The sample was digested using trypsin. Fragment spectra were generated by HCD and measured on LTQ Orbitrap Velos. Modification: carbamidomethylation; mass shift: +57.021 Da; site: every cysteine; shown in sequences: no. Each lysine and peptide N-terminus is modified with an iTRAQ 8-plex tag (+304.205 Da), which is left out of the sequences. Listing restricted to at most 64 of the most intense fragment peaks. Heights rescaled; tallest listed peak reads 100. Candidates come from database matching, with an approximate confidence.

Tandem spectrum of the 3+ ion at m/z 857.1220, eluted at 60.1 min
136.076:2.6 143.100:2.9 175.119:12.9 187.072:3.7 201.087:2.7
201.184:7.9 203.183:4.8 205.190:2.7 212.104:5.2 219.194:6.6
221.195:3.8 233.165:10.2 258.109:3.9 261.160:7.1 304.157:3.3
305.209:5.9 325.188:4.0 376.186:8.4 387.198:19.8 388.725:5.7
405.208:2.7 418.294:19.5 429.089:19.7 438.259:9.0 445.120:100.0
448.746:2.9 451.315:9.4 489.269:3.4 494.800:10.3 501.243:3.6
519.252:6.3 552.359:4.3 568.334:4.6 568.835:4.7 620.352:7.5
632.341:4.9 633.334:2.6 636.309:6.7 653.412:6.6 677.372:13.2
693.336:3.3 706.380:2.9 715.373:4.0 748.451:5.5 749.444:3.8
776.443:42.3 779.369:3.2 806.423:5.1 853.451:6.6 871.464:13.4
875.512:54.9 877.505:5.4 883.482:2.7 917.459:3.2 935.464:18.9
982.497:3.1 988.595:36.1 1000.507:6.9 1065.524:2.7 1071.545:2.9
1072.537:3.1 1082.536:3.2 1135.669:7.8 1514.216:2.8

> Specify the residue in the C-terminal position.
R, arginine.

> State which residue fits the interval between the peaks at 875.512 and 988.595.
Peak-to-peak difference 113.083; matches leucine or isoleucine (L/I), residue mass 113.084.

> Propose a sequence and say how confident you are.
ISDGVVLFIDAAEGVM(+15.99)LNTER [confident]

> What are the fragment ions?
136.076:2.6[n/a] 143.100:2.9[n/a] 175.119:12.9[y1] 187.072:3.7[internal DA] 201.087:2.7[internal AE]
201.184:7.9[n/a] 203.183:4.8[n/a] 205.190:2.7[n/a] 212.104:5.2[n/a] 219.194:6.6[n/a]
221.195:3.8[n/a] 233.165:10.2[internal LF-CO] 258.109:3.9[internal DAA] 261.160:7.1[internal LF] 304.157:3.3[y2]
305.209:5.9[whole tag] 325.188:4.0[n/a] 376.186:8.4[internal FID] 387.198:19.8[y3-H2O] 388.725:5.7[n/a]
405.208:2.7[y3] 418.294:19.5[b1] 429.089:19.7[n/a] 438.259:9.0[n/a] 445.120:100.0[n/a]
448.746:2.9[n/a] 451.315:9.4[n/a] 489.269:3.4[internal LFID] 494.800:10.3[n/a] 501.243:3.6[y4-H2O]
519.252:6.3[y4] 552.359:4.3[n/a] 568.334:4.6[n/a] 568.835:4.7[n/a] 620.352:7.5[b3]
632.341:4.9[y5] 633.334:2.6[y5 13C] 636.309:6.7[n/a] 653.412:6.6[n/a] 677.372:13.2[b4]
693.336:3.3[n/a] 706.380:2.9[n/a] 715.373:4.0[y6-CH4SO] 748.451:5.5[a5] 749.444:3.8[a5 13C]
776.443:42.3[b5] 779.369:3.2[y6] 806.423:5.1[n/a] 853.451:6.6[n/a] 871.464:13.4[y8-CH4SO]
875.512:54.9[b6] 877.505:5.4[n/a] 883.482:2.7[n/a] 917.459:3.2[y8-H2O] 935.464:18.9[y8]
982.497:3.1[n/a] 988.595:36.1[b7] 1000.507:6.9[y9-CH4SO] 1065.524:2.7[n/a] 1071.545:2.9[y10-CH4SO]
1072.537:3.1[y10-CH4SO 13C] 1082.536:3.2[n/a] 1135.669:7.8[b8] 1514.216:2.8[n/a]

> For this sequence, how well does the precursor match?
Calculated m/z: 857.1210; error: +1.2 ppm.

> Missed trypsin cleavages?
The peptide contains none.